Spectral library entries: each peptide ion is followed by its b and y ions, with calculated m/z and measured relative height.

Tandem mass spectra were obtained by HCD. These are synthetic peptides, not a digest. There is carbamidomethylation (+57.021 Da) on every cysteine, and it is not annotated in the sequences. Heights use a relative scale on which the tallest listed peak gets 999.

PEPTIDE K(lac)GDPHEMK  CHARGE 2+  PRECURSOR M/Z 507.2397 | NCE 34
147.113	999	y1
258.145	52	b2
278.153	20	y2
373.172	45	b3
470.225	58	b4
607.283	64	b5

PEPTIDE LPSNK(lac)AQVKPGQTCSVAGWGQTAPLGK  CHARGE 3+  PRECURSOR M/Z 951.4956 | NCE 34
147.113	203	y1
204.134	463	y2
211.144	157	b2
317.218	102	y3
414.271	999	y4
485.308	182	y5
586.356	100	y6
612.335	107	b5
683.372	103	b6
771.436	127	y8
811.431	138	b7
1014.537	256	y10
1085.574	259	y11

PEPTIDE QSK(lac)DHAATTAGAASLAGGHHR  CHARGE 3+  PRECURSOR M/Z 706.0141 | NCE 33
175.119	292	y1
282.143	62	y5++
312.178	140	y2
317.662	143	y6++
374.204	79	y7++
417.720	136	y8++
449.237	54	y3
453.239	87	y9++
506.258	119	y4
517.268	40	y11++
563.280	702	y5
570.768	279	b11++
606.286	185	b12++
634.317	999	y6
641.805	70	b13++
668.300	46	b5
685.321	80	b14++
689.353	55	y15++
739.337	81	b6
747.401	435	y7
810.374	58	b7
834.433	650	y8
905.470	301	y9
976.507	89	y10
1012.469	43	b9
1033.529	308	y11
1083.506	64	b10
1104.566	85	y12
1140.528	84	b11
1205.613	62	y13
1211.565	66	b12
1306.661	55	y14
1369.634	46	b14

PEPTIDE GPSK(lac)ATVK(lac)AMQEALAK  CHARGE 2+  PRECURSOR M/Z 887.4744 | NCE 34
147.113	271	y1
155.081	292	b2
218.150	318	y2
242.114	131	b3
331.234	174	y3
402.271	287	y4
442.230	326	b4
513.267	244	b5
531.314	206	y5
614.314	88	b6
659.372	129	y6
713.383	91	b7
790.413	316	y7
861.450	665	y8
984.536	65	b9
1061.566	999	y9
1115.577	50	b10
1160.634	447	y10
1261.682	938	y11
1332.719	754	y12
1532.835	61	y13
1619.867	168	y14

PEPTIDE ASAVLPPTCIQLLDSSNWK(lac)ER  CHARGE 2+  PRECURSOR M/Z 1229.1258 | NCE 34
159.076	73	b2
175.119	559	y1
230.114	628	b3
304.162	137	y2
329.182	934	b4
442.266	76	b5
504.278	99	y3
690.357	120	y4
804.400	122	y5
891.432	165	y6
959.970	103	y15++
978.464	999	y7
1093.491	548	y8
1206.575	445	y9
1319.659	461	y10
1447.718	344	y11
1560.802	120	y12

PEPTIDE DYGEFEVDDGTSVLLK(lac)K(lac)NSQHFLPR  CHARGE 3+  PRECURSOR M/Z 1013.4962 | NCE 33
175.119	999	y1
272.172	444	y2
279.098	360	b2
336.119	295	b3
385.256	189	y3
399.224	145	y6++
998.517	269	y8
1198.633	401	y9
1398.749	415	y10
1511.833	227	y11

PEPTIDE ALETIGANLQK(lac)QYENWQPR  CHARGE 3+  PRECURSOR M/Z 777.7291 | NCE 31
175.119	999	y1
185.128	946	b2
272.172	945	y2
314.171	169	b3
400.230	569	y3
415.219	307	b4
528.303	209	b5
586.310	365	y4
606.335	112	b11++
656.361	114	b7
660.820	68	y9++
700.353	375	y5
724.849	57	y10++
770.404	98	b8
816.417	13	b14++
829.395	356	y6
873.439	141	b15++
902.442	108	y14++
992.458	509	y7
1120.517	208	y8
1320.633	368	y9
1448.692	72	y10
1631.828	106	b14